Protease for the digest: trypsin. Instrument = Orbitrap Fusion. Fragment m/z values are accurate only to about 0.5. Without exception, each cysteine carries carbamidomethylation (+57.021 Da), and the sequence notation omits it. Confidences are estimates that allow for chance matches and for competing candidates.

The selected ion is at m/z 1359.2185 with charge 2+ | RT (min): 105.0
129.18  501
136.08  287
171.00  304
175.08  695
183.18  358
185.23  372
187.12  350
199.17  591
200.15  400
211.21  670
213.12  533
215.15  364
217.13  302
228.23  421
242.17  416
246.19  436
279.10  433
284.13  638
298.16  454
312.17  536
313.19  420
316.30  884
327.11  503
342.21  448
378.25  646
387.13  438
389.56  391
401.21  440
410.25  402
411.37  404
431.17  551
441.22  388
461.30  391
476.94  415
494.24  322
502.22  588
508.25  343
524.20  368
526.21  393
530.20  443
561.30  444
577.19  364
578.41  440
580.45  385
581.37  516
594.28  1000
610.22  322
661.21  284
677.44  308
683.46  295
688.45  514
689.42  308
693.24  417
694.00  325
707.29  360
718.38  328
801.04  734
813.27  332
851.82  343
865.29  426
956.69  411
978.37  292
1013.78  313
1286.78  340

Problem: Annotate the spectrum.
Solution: 594.28 (b5) | 801.04 (y14++) | 175.08 (y1) | 378.25 (b3) | 581.37 (y5) | 246.19 (y2) | 279.10 (b2) | 693.24 (b6) | 956.69 (y17++) | 718.38 (y6) | 494.24 (y4) | 978.37 (y8)

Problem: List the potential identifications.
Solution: YDVTDVLPLTPVQQGLLFHSTFAR
Posterior probability: 0.99

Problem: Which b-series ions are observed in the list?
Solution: b2, b3, b5 and b6.